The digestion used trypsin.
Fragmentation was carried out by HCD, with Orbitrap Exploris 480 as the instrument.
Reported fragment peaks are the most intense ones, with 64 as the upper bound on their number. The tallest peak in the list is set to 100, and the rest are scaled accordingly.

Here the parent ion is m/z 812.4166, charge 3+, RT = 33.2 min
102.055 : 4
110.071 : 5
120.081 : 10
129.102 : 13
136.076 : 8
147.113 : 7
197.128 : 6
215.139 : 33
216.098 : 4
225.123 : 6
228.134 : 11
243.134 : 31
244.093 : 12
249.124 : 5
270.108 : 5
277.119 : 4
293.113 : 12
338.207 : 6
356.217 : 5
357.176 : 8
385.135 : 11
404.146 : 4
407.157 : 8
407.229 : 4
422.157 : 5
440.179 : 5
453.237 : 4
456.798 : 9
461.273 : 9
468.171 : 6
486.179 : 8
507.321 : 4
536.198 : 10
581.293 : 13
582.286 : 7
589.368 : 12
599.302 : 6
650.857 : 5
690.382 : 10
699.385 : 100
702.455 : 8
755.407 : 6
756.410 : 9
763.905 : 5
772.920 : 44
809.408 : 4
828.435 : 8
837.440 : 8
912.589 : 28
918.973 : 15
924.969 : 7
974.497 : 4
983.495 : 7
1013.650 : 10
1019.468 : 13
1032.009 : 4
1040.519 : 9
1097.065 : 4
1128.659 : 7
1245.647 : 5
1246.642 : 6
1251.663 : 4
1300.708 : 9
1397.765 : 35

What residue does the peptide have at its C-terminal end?
K, lysine.

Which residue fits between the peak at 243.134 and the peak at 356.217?
The two peaks differ by 113.083; this matches leucine or isoleucine (L/I), residue mass 113.084.

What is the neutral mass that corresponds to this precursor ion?
The expression (m/z − 1.00728) × 3 evaluates to 2434.228 Da.

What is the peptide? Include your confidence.
ELLNEYEFPGDDTPIIKGSAVK
Conf.: firm

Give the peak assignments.
102.055	a1
120.081	Imm-F
129.102	y1-H2O
136.076	Imm-Y
147.113	y1
215.139	a2
216.098	internal-GSA
225.123	b2-H2O
228.134	internal-LN
243.134	b2
244.093	internal-NE
249.124	internal-EF-CO
270.108	internal-PGD
277.119	internal-EF
293.113	internal-EY
338.207	b3-H2O
356.217	b3
357.176	internal-LNE
385.135	internal-PGDD
404.146	internal-EYE-H2O
407.157	internal-NEY
422.157	internal-EYE
440.179	internal-YEF
453.237	b4-NH3
456.798	y9^2+
461.273	y5
486.179	internal-PGDDT
507.321	y10^2+
536.198	internal-NEYE
581.293	b5-H2O
582.286	b5-NH3
589.368	y6
599.302	b5
650.857	y13^2+
690.382	y14-H2O^2+
699.385	y14^2+
702.455	y7
763.905	y15-H2O^2+
772.920	y15^2+
828.435	y16-H2O^2+
837.440	y16^2+
912.589	y9
918.973	y17^2+
974.497	y18-H2O^2+
983.495	y18^2+
1013.650	y10
1032.009	y19-NH3^2+
1040.519	y19^2+
1097.065	y20^2+
1128.659	y11
1300.708	y13
1397.765	y14

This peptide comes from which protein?
Elongation factor Tu (tuf, B2UQY9), residues 156 to 177.

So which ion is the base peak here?
m/z 699.385 is assigned as y14^2+, that is, the last 14 residues (PGDDTPIIKGSAVK), charge 2+.

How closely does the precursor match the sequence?
Taking 812.4162 as the calculated m/z, the error equals +0.5 ppm.

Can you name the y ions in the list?
y1, y5, y6, y7, y9, y10, y11, y13, y14, y15, y16, y17, y18, y19 and y20.